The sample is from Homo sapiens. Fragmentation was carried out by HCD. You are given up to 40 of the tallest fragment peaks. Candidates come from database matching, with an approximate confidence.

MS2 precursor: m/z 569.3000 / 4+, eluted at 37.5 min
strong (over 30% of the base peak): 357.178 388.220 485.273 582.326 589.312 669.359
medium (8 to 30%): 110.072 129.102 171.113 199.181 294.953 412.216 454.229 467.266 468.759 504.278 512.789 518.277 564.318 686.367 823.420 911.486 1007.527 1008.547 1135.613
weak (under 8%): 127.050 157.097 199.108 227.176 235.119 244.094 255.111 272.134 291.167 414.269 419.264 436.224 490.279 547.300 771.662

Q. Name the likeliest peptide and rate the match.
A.
1. RDFVAPHLAQPTGSQSPPPGSK (0.90)

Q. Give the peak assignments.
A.
H immonium: 110.072
y1-H2O+: 129.102
int. VA: 171.113
int. PT: 199.108
int. PH: 235.119
b2-NH3+: 255.111
b2+: 272.134
y3+: 291.167
y4+: 388.220
b7++: 412.216
int. PPPGS: 436.224
y5-H2O+: 467.266
b8++: 468.759
y5+: 485.273
a4+: 490.279
b9++: 504.278
b4+: 518.277
int. PHLAQ: 547.300
y6-H2O+: 564.318
y6+: 582.326
b5+: 589.312
y7+: 669.359
b6+: 686.367
b7+: 823.420
b10+: 1135.613

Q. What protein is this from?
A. FAST kinase domain-containing protein 4 (TBRG4, Q969Z0), residues 538 to 559.

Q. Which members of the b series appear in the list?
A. b2, b4, b5, b6, b7, b8, b9 and b10.